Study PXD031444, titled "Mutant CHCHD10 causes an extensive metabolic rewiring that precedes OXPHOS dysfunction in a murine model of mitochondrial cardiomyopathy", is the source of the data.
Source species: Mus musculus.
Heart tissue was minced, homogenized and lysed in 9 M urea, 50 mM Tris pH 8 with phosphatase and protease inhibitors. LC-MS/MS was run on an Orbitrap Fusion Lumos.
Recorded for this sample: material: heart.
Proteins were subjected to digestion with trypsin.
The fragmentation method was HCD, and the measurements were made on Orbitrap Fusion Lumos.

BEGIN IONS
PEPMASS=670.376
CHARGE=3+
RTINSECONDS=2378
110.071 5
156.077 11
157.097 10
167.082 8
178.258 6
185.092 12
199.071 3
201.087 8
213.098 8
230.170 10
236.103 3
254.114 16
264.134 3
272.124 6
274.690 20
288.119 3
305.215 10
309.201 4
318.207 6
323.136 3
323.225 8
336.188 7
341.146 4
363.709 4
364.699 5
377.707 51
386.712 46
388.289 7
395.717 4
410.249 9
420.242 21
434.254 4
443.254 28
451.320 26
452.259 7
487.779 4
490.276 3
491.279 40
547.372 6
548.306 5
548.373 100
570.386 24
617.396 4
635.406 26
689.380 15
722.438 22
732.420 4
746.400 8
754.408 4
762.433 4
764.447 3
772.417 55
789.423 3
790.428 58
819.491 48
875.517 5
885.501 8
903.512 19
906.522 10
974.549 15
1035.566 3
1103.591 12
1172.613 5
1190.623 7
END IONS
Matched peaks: 451.320 is y(1), 548.373 is y(2), 274.690 is y(2)++, 635.406 is y(3), 318.207 is y(3)++, 722.438 is y(4), 819.491 is y(5), 410.249 is y(5)++, 906.522 is y(6), 1035.566 is y(7), 420.242 is b(1), 491.279 is b(2), 689.380 is b(4), 790.428 is b(5), 903.512 is b(6), 974.549 is b(7), 1103.591 is b(8), 1190.623 is b(9), 617.396 is y(3)-H2O, 309.201 is y(3)-H2O++, 772.417 is b(5)-H2O, 885.501 is b(6)-H2O, 1172.613 is b(9)-H2O, 762.433 is a(5), 875.517 is a(6), 157.097 is int. SP-CO, 167.082 is int. SP-H2O, 185.092 is int. SP, 201.087 is int. AE, 254.114 is int. SPS-H2O, 272.124 is int. SPS, 288.119 is int. AES, 305.215 is intact tag
Rank 1: [+304.2071]-DAPTTLAESPSSPK[+304.2071], 99%
Chemical formula: C75[13C]14H147N17[15N]4O30; Monoisotopic mass: 2008.0974 Da; Intensity explained: 68%; Bond coverage: 12 of 13; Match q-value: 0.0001; Stretches of unproven order: P3-T4